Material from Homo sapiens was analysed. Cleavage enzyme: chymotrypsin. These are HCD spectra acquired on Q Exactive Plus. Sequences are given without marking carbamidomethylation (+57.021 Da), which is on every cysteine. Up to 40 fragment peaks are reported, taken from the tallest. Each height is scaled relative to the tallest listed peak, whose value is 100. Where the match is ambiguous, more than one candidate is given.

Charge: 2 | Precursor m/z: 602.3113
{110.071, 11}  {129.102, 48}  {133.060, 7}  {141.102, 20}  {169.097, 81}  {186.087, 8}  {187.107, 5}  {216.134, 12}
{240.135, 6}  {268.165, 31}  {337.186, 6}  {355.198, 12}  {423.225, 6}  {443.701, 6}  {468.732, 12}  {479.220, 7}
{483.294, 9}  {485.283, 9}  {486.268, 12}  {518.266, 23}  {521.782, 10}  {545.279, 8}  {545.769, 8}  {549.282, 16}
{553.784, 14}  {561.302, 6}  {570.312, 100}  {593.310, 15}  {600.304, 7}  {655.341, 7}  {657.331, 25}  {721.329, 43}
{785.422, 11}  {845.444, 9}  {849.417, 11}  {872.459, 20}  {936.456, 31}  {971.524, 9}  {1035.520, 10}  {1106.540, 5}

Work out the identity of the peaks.
141.102  a2
169.097  b2
187.107  int. VS
216.134  int. SK
268.165  b3
337.186  b4-H2O
355.198  b4
468.732  y9++
483.294  b5
485.283  y5-CH4SO
486.268  y10-CH4SO++
518.266  y10++
521.782  y11-CH4SO++
549.282  y5
553.784  y11++
570.312  precursor-CH4SO++
593.310  precursor-H2O++
655.341  b7
657.331  y7-CH4SO
721.329  y7
785.422  y8-CH4SO
849.417  y8
872.459  y9-CH4SO
936.456  y9
971.524  y10-CH4SO
1035.520  y10

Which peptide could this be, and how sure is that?
PAVSKGDGM[+15.9949]RGL
Chance of being right: 99%

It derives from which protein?
AP-2 complex subunit alpha-1 (AP2A1, O95782), residues 2 to 13; number of other genes with the same peptide: 1.

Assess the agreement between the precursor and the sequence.
The deviation from the calculated m/z of 602.3112 is +0.2 ppm.

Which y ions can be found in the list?
y5, y7, y8, y9, y10 and y11.

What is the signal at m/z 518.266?
m/z 518.266 corresponds to y10++, i.e. the last 10 residues (VSKGDGMRGL), charge 2+.